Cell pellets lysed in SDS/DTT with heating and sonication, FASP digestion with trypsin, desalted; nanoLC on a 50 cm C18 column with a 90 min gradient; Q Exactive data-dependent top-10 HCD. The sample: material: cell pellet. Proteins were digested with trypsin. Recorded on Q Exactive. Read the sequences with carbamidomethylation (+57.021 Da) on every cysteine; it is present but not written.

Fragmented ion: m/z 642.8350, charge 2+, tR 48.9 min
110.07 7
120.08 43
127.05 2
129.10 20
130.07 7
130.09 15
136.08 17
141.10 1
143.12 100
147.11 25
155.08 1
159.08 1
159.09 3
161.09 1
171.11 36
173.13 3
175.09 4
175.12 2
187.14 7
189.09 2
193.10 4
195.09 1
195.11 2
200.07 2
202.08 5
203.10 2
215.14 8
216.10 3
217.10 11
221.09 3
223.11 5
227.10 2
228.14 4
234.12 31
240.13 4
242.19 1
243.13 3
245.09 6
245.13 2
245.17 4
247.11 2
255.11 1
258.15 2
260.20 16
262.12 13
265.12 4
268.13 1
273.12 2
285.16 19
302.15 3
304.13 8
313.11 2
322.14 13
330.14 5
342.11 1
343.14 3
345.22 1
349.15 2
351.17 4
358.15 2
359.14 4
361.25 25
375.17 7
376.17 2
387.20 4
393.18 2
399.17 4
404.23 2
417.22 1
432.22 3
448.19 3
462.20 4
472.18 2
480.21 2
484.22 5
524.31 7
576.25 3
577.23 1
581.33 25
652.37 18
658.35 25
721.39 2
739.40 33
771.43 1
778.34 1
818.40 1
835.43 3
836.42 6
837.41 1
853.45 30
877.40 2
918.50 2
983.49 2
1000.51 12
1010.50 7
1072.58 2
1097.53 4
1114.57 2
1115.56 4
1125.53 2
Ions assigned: y1 = 147.11, y2 = 260.20, y3 = 361.25, y4 = 524.31, y5 = 581.33, y6 = 652.37, y7 = 739.40, y8 = 853.45, y9 = 1000.51, b2 = 171.11, b3 = 285.16, b4 = 432.22, y1-H2O = 129.10, y1-NH3 = 130.09, y2-H2O = 242.19, y7-H2O = 721.39, y8-H2O = 835.43, y8-NH3 = 836.42, y9-NH3 = 983.49, y10-NH3 = 1097.53, b3-NH3 = 268.13, a2 = 143.12, a4 = 404.23, internal-SA = 159.08, internal-TL-CO = 187.14, internal-GY-CO = 193.10, internal-NS = 202.08, internal-TL = 215.14, internal-SAG = 216.10, internal-GY = 221.09, internal-LN = 228.14, internal-NF-CO = 234.12, internal-YT-H2O = 247.11, internal-NSA-H2O = 255.11, internal-NF = 262.12, internal-YT = 265.12, internal-NSA = 273.12, internal-GYT-H2O = 304.13, internal-GYT = 322.14, internal-NSAG = 330.14, internal-FNS = 349.15, internal-NFN = 376.17, internal-AGYT = 393.18, immonium F = 120.08, immonium Y = 136.08
Ranked matches:
1. GLNFNSAGYTLK: very high, 99%
Modified residues: none
Molecular formula: C58H89N15O18
Explained intensity: 76%
Stretches of unproven order: G1-L2